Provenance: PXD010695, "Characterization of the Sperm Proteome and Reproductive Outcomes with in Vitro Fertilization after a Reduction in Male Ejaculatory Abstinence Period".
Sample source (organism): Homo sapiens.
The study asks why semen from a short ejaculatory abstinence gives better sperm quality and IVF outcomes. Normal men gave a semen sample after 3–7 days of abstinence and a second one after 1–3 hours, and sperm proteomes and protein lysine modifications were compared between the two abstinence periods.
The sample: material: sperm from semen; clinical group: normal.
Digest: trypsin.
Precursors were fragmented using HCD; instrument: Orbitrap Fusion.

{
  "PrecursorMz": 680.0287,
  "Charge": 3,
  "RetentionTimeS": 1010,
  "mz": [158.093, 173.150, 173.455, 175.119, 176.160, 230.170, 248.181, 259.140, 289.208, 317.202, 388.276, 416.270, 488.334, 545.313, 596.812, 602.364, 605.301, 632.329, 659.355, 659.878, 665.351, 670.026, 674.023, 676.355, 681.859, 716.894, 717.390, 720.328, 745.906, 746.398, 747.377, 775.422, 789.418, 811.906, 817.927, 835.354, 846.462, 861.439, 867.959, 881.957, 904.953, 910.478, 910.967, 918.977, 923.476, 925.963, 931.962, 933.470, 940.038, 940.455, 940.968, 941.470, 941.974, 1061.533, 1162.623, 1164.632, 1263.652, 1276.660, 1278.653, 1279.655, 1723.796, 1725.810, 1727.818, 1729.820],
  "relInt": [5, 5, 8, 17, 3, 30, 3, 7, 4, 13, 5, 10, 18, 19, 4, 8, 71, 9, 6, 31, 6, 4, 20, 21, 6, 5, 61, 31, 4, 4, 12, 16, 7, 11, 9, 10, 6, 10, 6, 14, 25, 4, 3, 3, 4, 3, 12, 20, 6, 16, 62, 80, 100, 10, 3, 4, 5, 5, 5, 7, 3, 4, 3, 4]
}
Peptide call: [+229.1629]-SVEMVAK[+229.1629]DDGSGQTR
Confidence: near certain, 99%
Monoisotopic mass: 2037.0566 Da | Share of listed intensity explained: 52% | Bonds covered: 14 of 14 | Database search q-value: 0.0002 | Organism: Homo sapiens | Precursor neutral mass: 2037.064 Da | Order taken from the database: none
Ion assignments:
605.301  y6+
717.390  b9++
659.878  b8++
720.328  y7+
230.170  whole tag
676.355  b4+
674.023  precursor-H2O+++
545.313  b3+
175.119  y1+
775.422  b5+
881.957  b13++
317.202  b1+
747.377  y12++
811.906  y13++
416.270  b2+
835.354  y8+
861.439  y14++
817.927  b12++
632.329  y10++
602.364  b7++
789.418  b11++
259.140  y2-NH3+
681.859  y11++
846.462  b6+
659.355  int(AK[+229.1629]DD)
388.276  a2+
158.093  y1-NH3+
1263.652  y10+
289.208  a1+
596.812  y9++
923.476  b14-H2O++
745.906  b10++